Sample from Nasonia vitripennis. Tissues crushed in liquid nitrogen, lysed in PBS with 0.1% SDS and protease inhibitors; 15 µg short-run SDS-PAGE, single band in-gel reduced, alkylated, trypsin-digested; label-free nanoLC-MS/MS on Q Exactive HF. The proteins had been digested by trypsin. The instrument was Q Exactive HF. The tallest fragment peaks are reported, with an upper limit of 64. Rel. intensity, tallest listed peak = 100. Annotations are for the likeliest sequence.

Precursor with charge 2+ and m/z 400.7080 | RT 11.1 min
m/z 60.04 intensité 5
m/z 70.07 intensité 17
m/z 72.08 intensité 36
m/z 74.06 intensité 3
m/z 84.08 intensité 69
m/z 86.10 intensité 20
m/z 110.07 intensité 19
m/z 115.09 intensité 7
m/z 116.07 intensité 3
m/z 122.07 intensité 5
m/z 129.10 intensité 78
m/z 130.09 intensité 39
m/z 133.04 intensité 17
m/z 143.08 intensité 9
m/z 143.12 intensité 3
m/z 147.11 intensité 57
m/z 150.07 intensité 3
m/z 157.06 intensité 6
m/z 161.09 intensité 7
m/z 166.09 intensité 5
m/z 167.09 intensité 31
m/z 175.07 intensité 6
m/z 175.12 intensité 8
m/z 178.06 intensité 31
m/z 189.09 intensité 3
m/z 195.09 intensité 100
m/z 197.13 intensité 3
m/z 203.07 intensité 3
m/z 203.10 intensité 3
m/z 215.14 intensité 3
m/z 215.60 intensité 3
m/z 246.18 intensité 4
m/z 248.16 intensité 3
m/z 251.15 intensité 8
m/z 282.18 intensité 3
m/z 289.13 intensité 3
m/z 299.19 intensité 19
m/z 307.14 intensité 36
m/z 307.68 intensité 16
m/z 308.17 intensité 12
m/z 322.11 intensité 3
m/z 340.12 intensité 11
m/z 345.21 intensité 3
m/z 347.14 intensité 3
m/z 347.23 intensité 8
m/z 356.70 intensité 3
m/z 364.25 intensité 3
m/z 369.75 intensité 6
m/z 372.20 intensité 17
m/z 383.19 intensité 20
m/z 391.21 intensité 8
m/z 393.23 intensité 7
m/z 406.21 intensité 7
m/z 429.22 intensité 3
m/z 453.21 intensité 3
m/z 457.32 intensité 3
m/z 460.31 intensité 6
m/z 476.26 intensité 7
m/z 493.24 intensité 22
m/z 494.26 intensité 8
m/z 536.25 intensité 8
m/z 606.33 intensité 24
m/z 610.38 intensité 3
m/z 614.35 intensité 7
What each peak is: 147.11: y1 +K, 307.14: y2 +C[Carbamidomethyl], 406.21: y3 +V, 493.24: y4 +S, 606.33: y5 +L, 372.20: y6(2+) +H, 195.09: b2 +GH, 308.17: b3 +L, 129.10: y1-H2O, 130.09: y1-NH3, 289.13: y2-H2O, 476.26: b5-H2O, 167.09: a2, 251.15: int. HL, 347.14: int. SVC[Carbamidomethyl], 60.04: imm S, 72.08: imm V, 84.08: imm K-NH3, 86.10: imm L/I, 110.07: imm H, 133.04: imm C(cam)
Interpretation: GHLSVC[Carbamidomethyl]K, secure, 99%
Chemical formula: C33H57N11O10S
Calculated mass: 799.4011 Da
Error: +0.5 ppm
Share of listed intensity explained: 68%
Cleavages seen: 6 of 6
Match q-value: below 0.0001
Protein's organism: Nasonia vitripennis
Residues the ladder does not order: none
Probably mixed in: SDHITVK, 2+, precursor 400.22. Ions: 203.07: b2, 246.18: y2, 340.12: b3, 347.23: y3, 453.21: b4, 460.31: y4